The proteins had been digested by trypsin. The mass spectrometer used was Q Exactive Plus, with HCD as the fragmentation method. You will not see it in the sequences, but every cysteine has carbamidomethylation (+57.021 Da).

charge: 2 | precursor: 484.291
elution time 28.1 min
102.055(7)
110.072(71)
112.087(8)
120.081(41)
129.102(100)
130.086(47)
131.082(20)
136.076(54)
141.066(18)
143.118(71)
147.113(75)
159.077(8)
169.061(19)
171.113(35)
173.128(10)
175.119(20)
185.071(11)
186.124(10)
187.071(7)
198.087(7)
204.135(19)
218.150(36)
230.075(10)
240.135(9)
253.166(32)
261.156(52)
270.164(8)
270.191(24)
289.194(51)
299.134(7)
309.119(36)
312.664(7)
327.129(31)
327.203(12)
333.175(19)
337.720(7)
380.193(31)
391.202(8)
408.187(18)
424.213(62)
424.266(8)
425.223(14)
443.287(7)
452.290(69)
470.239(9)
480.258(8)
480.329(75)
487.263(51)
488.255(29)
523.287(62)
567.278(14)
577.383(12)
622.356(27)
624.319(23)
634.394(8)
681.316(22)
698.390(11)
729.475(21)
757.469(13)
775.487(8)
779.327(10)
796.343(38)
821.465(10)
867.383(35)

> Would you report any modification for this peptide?
Yes, namely oxidation on M7.

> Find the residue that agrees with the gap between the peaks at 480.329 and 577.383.
Observed difference: 97.054. Matching residue: proline (P). Residue mass: 97.053.

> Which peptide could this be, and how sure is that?
IRPLPPM(+15.99)K
How sure: very high

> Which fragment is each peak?
147.113 y(1)
391.202 y(3)
488.255 y(4)
698.390 y(6)
270.191 b(2)
480.329 b(4)
577.383 b(5)
289.194 b(5)++
337.720 b(6)++
821.465 b(7)
129.102 y(1)-H2O
130.086 y(1)-NH3
327.203 y(3)-CH4SO
634.394 y(6)-CH4SO
253.166 b(2)-NH3
757.469 b(7)-CH4SO
452.290 prec-CH4SO++
112.087 immonium R-NH3